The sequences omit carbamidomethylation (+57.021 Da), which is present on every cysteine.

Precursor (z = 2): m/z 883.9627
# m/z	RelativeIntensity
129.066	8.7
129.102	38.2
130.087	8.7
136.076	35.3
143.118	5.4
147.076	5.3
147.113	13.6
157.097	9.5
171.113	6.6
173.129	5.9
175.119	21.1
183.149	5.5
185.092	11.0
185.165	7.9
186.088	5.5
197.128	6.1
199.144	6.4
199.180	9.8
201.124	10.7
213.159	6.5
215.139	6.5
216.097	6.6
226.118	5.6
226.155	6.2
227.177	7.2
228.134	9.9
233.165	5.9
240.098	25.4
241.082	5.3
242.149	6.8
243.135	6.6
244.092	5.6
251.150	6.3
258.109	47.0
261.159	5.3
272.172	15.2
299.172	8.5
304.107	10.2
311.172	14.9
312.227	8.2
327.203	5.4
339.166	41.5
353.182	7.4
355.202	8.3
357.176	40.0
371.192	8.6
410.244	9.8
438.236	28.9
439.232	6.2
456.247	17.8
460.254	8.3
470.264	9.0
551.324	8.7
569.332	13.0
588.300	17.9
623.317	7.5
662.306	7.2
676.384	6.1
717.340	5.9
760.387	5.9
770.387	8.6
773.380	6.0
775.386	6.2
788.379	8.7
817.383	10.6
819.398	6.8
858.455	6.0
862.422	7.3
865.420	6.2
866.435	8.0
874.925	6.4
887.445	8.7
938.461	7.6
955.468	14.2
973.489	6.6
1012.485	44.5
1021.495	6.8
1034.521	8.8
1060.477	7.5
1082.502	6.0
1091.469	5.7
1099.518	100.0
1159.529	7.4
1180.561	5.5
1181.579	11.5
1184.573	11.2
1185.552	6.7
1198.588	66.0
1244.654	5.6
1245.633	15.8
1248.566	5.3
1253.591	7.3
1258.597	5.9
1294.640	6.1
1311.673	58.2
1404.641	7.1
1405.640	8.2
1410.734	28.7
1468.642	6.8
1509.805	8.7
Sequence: EQVVLVSGANFYSTPR
Assignment confidence: very likely
Chemical formula: C79H123N21O25
Precursor mass error: +6.2 ppm
Intensity explained: 57%
Bonds covered: 12 of 15
Residues whose order the peaks leave open: E1-Q2, A9-N10, S13-T14
Fragment annotation:
  1099.518 y10
  1198.588 y11
  1311.673 y12
  258.109 b2
  1012.485 y9
  339.166 b3-H2O
  357.176 b3
  136.076 imm Y
  438.236 b4-H2O
  1410.734 y13
  240.098 b2-H2O
  175.119 y1
  456.247 b4
  272.172 y2
  955.468 y8
  569.332 b5
  228.134 int. QV
  129.066 int. GA
  551.324 b5-H2O
  1509.805 y14
  770.387 y6
  460.254 y4
  312.227 int. VVL
  185.165 int. VL-CO
  623.317 y5
  216.097 int. SGA
  213.159 int. VL
  199.144 int. VV
  1294.640 y12-NH3
  1082.502 y10-NH3
  186.088 int. AN
  327.203 int. QVV
  241.082 b2-NH3

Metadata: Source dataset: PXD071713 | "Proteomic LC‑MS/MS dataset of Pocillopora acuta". Sample: Pocillopora acuta. Conditions of this sample: material: whole larvae (pool of 10); time: stage 4 settler. The digesting enzyme was trypsin. Fragmentation by HCD; spectra measured on Q Exactive HF.